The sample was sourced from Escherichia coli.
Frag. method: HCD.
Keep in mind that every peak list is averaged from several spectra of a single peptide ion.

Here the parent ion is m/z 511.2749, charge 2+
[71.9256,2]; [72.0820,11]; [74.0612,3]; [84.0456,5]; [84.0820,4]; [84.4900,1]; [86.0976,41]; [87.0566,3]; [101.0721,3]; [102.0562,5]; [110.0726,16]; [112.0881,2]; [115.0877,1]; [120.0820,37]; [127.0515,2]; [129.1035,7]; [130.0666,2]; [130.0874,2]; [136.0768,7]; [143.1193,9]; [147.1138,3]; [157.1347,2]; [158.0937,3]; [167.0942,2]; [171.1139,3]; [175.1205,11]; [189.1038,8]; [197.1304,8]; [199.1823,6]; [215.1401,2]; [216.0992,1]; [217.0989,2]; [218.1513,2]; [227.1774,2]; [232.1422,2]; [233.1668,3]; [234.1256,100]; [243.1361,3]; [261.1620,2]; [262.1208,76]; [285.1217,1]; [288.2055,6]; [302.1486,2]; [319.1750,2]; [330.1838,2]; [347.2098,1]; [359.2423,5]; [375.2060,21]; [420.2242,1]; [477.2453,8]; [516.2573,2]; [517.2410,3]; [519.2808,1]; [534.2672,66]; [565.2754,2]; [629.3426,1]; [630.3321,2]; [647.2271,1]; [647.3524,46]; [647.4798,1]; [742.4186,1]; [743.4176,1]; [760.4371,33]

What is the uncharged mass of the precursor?
Computed: 1020.535 Da. Method: (m/z − 1.00728) × 2.

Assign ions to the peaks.
* 175.1205 = y1
* 232.1422 = y2
* 319.1750 = y3
* 420.2242 = y4
* 477.2453 = y5
* 534.2672 = y6
* 647.3524 = y7
* 760.4371 = y8
* 262.1208 = b2
* 375.2060 = b3
* 158.0937 = y1-NH3
* 302.1486 = y3-NH3
* 516.2573 = y6-H2O
* 517.2410 = y6-NH3
* 629.3426 = y7-H2O
* 630.3321 = y7-NH3
* 743.4176 = y8-NH3
* 87.0566 = a1
* 234.1256 = a2
* 347.2098 = a3
* 143.1193 = int IG-CO
* 171.1139 = int IG
* 199.1823 = int LI-CO
* 216.0992 = int GGT
* 227.1774 = int LI
* 233.1668 = int FL-CO
* 261.1620 = int FL
* 74.0612 = imm T
* 86.0976 = imm L/I
* 112.0881 = imm R-NH3
* 120.0820 = imm F

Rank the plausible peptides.
1) (cam)-GFLIGGTSGR: confident, 99%